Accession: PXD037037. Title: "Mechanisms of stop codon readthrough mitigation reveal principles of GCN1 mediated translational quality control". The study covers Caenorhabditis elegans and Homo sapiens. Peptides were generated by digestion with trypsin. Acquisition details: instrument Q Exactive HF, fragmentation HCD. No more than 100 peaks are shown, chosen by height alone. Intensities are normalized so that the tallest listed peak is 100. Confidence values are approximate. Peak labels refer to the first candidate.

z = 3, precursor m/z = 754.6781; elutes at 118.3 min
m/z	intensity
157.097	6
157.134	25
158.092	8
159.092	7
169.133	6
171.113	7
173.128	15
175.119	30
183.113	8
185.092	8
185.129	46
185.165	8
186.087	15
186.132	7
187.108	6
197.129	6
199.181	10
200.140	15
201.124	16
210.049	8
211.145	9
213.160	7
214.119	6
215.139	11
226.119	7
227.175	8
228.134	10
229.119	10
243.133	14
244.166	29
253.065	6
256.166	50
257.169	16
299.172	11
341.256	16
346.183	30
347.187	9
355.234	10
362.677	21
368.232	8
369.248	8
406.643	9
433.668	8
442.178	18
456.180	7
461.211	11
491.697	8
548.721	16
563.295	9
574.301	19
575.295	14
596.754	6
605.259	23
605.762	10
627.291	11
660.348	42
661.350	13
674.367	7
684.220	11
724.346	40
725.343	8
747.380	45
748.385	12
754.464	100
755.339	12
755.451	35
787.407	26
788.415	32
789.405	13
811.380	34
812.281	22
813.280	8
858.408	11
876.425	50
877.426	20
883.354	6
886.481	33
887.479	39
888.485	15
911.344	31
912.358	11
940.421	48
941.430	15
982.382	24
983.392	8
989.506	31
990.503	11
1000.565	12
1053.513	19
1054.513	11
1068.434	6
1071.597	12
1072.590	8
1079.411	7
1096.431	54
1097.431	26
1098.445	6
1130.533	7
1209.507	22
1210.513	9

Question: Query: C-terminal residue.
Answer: R, that is, arginine.

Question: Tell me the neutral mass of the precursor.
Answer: The m/z less the proton mass (1.00728), all multiplied by 3, is 2261.012 Da.

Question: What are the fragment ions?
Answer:
y1: 175.12
y5: 627.29
y6: 724.35
y6++: 362.68
y7: 811.38
y8: 940.42
y9: 1053.51
b6: 684.22
b7: 812.28
b7++: 406.64
b8: 911.34
b8++: 456.18
b9: 982.38
b9++: 491.70
b10: 1096.43
b10++: 548.72
b11: 1209.51
b11++: 605.26
y1-NH3: 158.09
y5-CH4SO: 563.30
y6-CH4SO: 660.35
y7-CH4SO: 747.38
y8-CH4SO: 876.43
y9-CH4SO: 989.51
y10-NH3++: 575.30
b10-NH3: 1079.41
b11-NH3++: 596.75
a8: 883.35
a10: 1068.43
int(QVA): 299.17
b11++ 13C: 605.76
y6-CH4SO 13C: 661.35
y6 13C: 725.34
y7-CH4SO 13C: 748.39
b7 13C: 813.28
y8-CH4SO 13C: 877.43
y8 13C: 941.43
b9 13C: 983.39
y9-CH4SO 13C: 990.50
y9 13C: 1054.51
b10 13C: 1097.43
b11 13C: 1210.51

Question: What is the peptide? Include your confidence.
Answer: {"SDDDHNQVANILESPSAFM(+15.99)R": "very high, 99%"}

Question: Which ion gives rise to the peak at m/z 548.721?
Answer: The ion b10++ accounts for m/z 548.721: the first 10 residues (SDDDHNQVAN), charge 2+.

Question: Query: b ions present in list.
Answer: b6, b7, b8, b9, b10 and b11.

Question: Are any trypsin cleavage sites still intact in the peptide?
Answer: Count: 0.